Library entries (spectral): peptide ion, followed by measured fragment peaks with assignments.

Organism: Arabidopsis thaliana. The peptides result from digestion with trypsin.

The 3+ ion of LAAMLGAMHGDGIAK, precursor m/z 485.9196
147.112 113 y1
157.133 286 a2
175.089 86 int(AM-28)
175.118 32
178.352 22
185.128 264 b2
186.126 26
199.180 23
201.122 29 y2-17
202.082 53
203.084 103 int(AM)
214.118 33
215.139 32
217.136 55
218.149 83 y2
227.138 24
229.098 24
240.134 26
242.149 36 int(LGA)
244.092 37
256.165 81 b3
271.146 22
274.120 56 int(AAM)
329.155 27
343.163 29
345.185 33
349.185 43 y7(2+)
369.174 82
372.197 31
373.183 278
388.255 75 y4
414.245 163
433.788 178
442.240 403
458.271 999
468.252 99
469.249 33
477.753 26
478.733 215 y10(2+)
494.295 67
535.276 266 y11(2+)
560.302 128 y6
600.795 88 y12(2+)
621.375 25
623.340 35
636.314 206 y13(2+)
671.833 128 y14(2+)
682.302 25
697.361 145 y7
727.338 24
739.321 53
757.480 37
770.405 83
787.474 27
793.516 98
810.364 42
828.402 92 y8
867.426 26
899.431 43 y9
923.448 24
956.458 262 y10
1054.478 51
1069.539 96 y11
1125.536 22
Certainty: confident